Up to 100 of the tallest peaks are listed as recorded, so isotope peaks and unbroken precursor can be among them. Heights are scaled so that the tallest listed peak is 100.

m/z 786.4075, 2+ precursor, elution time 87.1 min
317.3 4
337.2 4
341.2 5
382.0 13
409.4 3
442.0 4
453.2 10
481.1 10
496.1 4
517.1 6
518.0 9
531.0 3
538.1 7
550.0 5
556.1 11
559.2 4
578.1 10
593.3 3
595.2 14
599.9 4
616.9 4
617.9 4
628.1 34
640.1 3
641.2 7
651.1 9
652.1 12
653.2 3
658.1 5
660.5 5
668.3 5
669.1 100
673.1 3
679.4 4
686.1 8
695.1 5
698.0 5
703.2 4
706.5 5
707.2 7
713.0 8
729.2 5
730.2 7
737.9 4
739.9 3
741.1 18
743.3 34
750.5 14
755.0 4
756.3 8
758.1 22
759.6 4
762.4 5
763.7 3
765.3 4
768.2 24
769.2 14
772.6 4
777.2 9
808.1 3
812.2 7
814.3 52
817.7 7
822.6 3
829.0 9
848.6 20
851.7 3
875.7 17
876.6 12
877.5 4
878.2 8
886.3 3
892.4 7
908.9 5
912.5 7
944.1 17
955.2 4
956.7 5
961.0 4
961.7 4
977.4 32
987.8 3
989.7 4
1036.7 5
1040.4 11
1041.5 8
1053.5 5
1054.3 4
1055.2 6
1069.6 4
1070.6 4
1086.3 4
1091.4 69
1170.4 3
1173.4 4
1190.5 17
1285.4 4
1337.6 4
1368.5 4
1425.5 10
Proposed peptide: YAFVNYADPTLGIK
Assignment confidence: 99%
Modifications: none; Elemental formula: C75H110N16O21; Error: -1.7 ppm; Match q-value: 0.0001; Residues whose order the peaks leave open: Y1-A2, P9-I13
Identified fragments:
  628.1 y6
  743.3 y7
  814.3 y8
  977.4 y9
  1091.4 y10
  1190.5 y11
  1337.6 y12
  669.1 y12++
  382.0 b3
  481.1 b4
  595.2 b5
  758.1 b6
  944.1 b8
  1425.5 b13
  578.1 b5-NH3
  741.1 b6-NH3
  812.2 b7-NH3
  453.2 a4
  730.2 a6
  777.2 precursor-H2O++

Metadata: Digestion was done with trypsin. Instrument: Orbitrap Fusion Lumos; fragmentation: CID. MS2 resolution: low (0.5 m/z tolerance).